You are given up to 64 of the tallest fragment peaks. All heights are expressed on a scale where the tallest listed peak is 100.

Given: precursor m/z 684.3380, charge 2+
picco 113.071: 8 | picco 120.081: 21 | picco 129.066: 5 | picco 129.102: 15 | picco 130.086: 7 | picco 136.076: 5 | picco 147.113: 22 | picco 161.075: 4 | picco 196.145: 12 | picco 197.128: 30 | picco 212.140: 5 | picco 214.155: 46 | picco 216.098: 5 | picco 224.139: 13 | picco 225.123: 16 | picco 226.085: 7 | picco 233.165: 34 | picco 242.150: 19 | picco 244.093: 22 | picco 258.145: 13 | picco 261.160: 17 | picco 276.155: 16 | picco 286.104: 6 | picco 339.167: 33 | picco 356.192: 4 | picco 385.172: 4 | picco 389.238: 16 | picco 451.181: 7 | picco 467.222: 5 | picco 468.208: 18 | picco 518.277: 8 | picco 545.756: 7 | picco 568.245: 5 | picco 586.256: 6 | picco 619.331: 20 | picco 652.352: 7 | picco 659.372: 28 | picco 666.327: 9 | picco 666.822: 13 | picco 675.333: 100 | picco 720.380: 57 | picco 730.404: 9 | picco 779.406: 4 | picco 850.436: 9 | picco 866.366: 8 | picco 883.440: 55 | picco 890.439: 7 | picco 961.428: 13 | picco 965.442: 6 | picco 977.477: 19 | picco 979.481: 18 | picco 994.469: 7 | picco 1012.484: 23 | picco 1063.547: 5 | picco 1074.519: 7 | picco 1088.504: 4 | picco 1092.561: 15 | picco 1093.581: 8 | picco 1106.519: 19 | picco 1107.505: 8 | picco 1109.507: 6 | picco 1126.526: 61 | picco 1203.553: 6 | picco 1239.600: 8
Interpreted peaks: y_1+ (147.113), y_2+ (276.155), y_3+ (389.238), y_4+ (518.277), y_5+ (619.331), y_6+ (720.380), y_7+ (883.440), y_8+ (1012.484), y_9+ (1126.526), y_10+ (1239.600), b_2+ (242.150), b_3+ (356.192), y_1-H2O+ (129.102), y_1-NH3+ (130.086), y_2-H2O+ (258.145), y_8-H2O+ (994.469), y_9-NH3+ (1109.507), b_2-H2O+ (224.139), b_2-NH3+ (225.123), b_3-NH3+ (339.167), b_4-H2O+ (467.222), b_4-NH3+ (468.208), b_8-H2O+ (961.428), b_9-H2O+ (1074.519), b_10-H2O+ (1203.553), a_2+ (214.155), parent-H2O++ (675.333), NE-CO internal (216.098), NE internal (244.093), immonium Y (136.076)
Assignment: QLNEYTTEIEK [secure, 99%]
Modified residues: none
Bond coverage: 10 of 10
Neutral mass: 1366.661 Da
Order not fixed by the main ion series: none
Apparently also in the isolation window: M[+15.9949]KLEAEIAQYR (2+), giving y_6+ (779.406), y_7+ (850.436), y_8+ (979.481), y_9+ (1092.561)

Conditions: This sample is of Scophthalmus maximus origin. The sample: material: liver lipid droplets; time: 48 hours post-injection; treatment: PBS injection (control). enzyme=trypsin. The fragmentation method was HCD, and the measurements were made on Q Exactive HF.